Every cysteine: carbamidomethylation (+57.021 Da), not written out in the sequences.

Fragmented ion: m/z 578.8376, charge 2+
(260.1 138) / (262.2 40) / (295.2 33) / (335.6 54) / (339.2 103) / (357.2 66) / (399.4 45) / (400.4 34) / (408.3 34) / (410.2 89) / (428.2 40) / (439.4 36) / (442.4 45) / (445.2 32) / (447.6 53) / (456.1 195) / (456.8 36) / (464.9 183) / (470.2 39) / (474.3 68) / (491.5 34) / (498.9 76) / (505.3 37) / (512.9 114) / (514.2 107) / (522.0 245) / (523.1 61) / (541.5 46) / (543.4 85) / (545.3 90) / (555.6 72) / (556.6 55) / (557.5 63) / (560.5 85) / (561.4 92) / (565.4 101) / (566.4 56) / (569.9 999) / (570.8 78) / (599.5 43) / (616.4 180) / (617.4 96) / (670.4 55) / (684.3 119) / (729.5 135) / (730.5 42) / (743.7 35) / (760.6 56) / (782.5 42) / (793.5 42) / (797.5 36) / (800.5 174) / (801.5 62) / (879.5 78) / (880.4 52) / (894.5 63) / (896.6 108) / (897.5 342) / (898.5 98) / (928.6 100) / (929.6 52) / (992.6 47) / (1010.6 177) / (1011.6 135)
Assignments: y2+ 260.1, y4+ 545.3, y5+ 616.4, y6+ 729.5, y7+ 800.5, y8+ 928.6, y8++ 464.9, b3+ 357.2, b4+ 428.2, b5+ 541.5, b8+ 897.5, b9+ 1010.6, y5-NH3+ 599.5, y7-H2O+ 782.5, b3-H2O+ 339.2, b4-H2O+ 410.2, b8-H2O+ 879.5, b9-H2O+ 992.6, parent-H2O++ 569.9, y5+ iso1 617.4, y6+ iso1 730.5, y7+ iso1 801.5, b8+ iso1 898.5, y8+ iso1 929.6, b9+ iso1 1011.6
Call: Q[Deamidated]VQAIAREIK
Conf.: very strong, 99%
Theoretical neutral mass: 1155.6612 Da
From protein: Ribosomal silencing factor RsfS (rsfS, P54457)
Position in protein: 47-56
Measured neutral mass: 1155.661 Da
Order taken from the database: Q1-V2, R7-E8

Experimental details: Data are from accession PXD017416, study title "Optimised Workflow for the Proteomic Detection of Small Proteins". The sample was obtained from Bacillus subtilis subsp. subtilis str. 168. Experimental condition: strain: 168 trp+; material: cells (intracellular proteins); extract: Lys-C digest; method: LTQ Orbitrap Elite, CID. The method of fragmentation was CID. MS2 resolution: low (0.5 m/z tolerance).